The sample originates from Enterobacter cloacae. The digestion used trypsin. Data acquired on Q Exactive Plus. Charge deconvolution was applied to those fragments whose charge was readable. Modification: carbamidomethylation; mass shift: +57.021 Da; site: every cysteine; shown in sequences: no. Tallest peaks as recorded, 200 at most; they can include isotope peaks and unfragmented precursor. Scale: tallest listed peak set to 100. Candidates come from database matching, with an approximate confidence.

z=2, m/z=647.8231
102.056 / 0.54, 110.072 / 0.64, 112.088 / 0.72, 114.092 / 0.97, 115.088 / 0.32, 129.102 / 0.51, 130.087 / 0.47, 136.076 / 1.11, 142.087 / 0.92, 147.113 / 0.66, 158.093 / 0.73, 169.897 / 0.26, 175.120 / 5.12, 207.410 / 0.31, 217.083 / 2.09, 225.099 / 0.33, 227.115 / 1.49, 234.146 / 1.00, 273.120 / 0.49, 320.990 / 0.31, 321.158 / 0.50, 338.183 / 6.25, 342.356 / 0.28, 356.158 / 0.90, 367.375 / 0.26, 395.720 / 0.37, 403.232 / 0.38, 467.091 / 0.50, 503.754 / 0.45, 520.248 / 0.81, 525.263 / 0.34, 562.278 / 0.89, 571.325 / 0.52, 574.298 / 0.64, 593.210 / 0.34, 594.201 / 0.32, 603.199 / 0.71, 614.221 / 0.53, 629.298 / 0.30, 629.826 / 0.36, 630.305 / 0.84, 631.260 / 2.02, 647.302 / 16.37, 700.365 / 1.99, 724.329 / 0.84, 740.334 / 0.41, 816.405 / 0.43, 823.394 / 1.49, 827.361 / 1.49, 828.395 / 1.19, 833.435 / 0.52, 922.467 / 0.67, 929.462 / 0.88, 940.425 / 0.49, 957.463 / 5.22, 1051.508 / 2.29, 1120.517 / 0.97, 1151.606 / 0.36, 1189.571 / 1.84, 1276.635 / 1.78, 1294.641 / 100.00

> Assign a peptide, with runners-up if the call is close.
SREVVEQEYR
Match probability: 99%

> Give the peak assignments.
y1 175.120 | y2 338.183 | y5 724.329 | y6 823.394 | y7 922.467 | y8 1051.508 | b5 571.325 | b6 700.365 | b8 957.463 | y1-NH3 158.093 | y2-NH3 321.158 | b2-NH3 227.115 | b3-NH3 356.158 | p 1294.641 | imm E 102.056 | imm R-NH3 112.088 | imm Y 136.076

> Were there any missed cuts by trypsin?
1 left uncut: after R2.

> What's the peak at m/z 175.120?
m/z 175.120 is labelled y1, which refers to the last residue (R), charge 1+.

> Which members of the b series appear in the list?
b5, b6 and b8.